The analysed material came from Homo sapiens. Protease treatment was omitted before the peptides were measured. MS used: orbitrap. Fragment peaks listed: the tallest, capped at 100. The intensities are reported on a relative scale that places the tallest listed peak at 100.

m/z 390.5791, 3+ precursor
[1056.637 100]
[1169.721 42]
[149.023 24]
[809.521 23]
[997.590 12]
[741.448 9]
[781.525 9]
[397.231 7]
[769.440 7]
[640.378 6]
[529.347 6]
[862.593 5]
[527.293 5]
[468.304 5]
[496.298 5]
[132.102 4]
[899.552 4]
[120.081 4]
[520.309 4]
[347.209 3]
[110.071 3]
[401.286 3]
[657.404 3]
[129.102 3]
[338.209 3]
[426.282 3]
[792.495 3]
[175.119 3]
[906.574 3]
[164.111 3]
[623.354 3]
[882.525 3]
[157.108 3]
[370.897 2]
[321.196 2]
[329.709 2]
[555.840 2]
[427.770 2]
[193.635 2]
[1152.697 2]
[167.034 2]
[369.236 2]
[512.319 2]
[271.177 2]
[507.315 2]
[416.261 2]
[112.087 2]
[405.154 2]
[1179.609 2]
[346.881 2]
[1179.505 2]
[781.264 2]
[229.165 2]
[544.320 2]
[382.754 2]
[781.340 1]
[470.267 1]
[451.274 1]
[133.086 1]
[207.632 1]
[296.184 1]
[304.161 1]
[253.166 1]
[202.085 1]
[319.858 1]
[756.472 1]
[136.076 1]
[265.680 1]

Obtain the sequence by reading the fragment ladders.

A neutral mass of 1168.715 Da follows from the precursor at m/z 390.5791 with charge 3+.

Beginning at water plus a proton (19.018), read the y ions from the C-terminus:
y1 132.102: +113.084 = L/I
y3 401.286: +269.184 = maybe L/I + R; order not shown
y4 529.347: +128.061 = Q
y5 657.404: +128.057 = Q
y6 756.472: +99.068 = V
From: last y ion; to: whole peptide (MH+); difference: 413.25 = a stretch that the mass alone does not identify

b series, reading in from the N-terminus, initial value a proton (1.007):
b(n) 769.440: +768.433 = a stretch that the mass alone does not identify
b(n) 882.525: +113.085 = L/I
The gap from the last b ion to the whole peptide (MH+, less water) is 269.19, which corresponds to maybe L/I + R; order not shown

The complement of y 132.102 lies 156.10 from b 882.525: R

Partial sequence: <gap 413.25>VQQLRL. L is written for L/I.

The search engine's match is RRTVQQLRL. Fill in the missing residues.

RRT accounts for the 413.25 gap (calc. 413.250).
Total: 1168.715 Da calculated, 1168.715 Da from the precursor.

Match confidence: very high
Annotated peaks: 112.087 (immonium R-NH3), 132.102 (y1), 157.108 (b2 2+), 207.632 (b3 2+), 271.177 (y2-NH3), 296.184 (b2-NH3), 321.196 (b5 2+), 397.231 (b3-NH3), 401.286 (y3), 496.298 (b4-NH3), 507.315 (y8 2+), 512.319 (y4-NH3), 529.347 (y4), 640.378 (y5-NH3), 657.404 (y5), 741.448 (a6), 756.472 (y6), 769.440 (b6), 882.525 (b7), 1169.721 (prec)